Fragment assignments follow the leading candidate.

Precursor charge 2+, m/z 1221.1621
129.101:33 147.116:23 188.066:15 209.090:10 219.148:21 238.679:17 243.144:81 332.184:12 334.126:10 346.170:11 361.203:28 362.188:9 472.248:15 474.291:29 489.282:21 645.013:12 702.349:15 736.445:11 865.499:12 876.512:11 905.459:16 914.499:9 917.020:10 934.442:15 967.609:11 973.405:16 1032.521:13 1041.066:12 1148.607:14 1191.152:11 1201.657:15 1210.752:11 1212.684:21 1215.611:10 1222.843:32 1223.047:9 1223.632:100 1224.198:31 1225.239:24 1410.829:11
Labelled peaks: [(361.203, "y3 +VDK"), (474.291, "y4 +L"), (967.609, "y9"), (489.282, "b4"), (1032.521, "b9"), (1041.066, "b19++"), (129.101, "y1-H2O"), (472.248, "b4-NH3"), (219.148, "a2")]
Candidate sequences:
  FVNKPDTMVAELEGPLLLLVDK, probability 0.60
  none of these, probability 0.40

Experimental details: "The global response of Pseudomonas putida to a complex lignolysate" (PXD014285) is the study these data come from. Species sampled: Pseudomonas putida KT2440. Sample conditions: strain: KT2440; material: cell pellet; time: 10 hours. The protease here was trypsin. What were the spectra measured on? 6550 iFunnel Q-TOF LC/MS.